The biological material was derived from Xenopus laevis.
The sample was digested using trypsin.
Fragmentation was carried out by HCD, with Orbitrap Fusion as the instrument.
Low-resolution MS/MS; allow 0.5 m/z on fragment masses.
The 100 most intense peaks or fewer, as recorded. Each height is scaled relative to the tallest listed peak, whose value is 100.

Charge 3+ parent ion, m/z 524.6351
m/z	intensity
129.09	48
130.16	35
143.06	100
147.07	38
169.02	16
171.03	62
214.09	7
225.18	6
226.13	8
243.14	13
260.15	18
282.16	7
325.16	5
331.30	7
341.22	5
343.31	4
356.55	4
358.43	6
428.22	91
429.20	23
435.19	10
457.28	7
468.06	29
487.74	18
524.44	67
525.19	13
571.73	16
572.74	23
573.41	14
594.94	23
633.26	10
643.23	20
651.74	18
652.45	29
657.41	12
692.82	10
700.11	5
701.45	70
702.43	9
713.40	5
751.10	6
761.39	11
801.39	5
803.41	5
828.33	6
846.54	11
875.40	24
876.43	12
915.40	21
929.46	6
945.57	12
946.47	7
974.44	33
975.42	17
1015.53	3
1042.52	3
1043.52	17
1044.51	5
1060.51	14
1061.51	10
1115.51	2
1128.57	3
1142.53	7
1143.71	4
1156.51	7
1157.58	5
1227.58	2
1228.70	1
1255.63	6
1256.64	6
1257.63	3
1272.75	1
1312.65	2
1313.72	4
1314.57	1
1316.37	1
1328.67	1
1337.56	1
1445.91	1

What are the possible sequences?
1) AVVNKDVFRDPALK, probability 0.99

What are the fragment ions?
129.09 -> y1-18, 143.06 -> a2, 147.07 -> y1, 171.03 -> b2, 243.14 -> y2-17, 260.15 -> y2, 331.30 -> y3, 428.22 -> y4, 429.20 -> y4+i, 435.19 -> y11(3+), 468.06 -> y12(3+), 572.74 -> b10(2+), 594.94 -> y10(2+), 651.74 -> y11(2+), 692.82 -> y12-17(2+) or y12-18(2+), 701.45 -> y12(2+), 713.40 -> b13(2+), 751.10 -> y13(2+), 828.33 -> y7-18, 846.54 -> y7, 945.57 -> y8, 946.47 -> y8+i, 1042.52 -> y9-18, 1043.52 -> y9-17, 1044.51 -> y9-17+i, 1060.51 -> y9, 1061.51 -> y9+i, 1312.65 -> b12

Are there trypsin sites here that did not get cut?
The count is 2, after K5 and R9.

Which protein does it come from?
60S ribosomal protein L27 (rpl27.L, A0A1L8ETY8), residues 94 to 107; the same sequence is also encoded elsewhere (other genes: 1).

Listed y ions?
y1, y2, y3, y4, y7, y8, y9, y10, y11, y12 and y13.

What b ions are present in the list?
b2, b10, b12 and b13.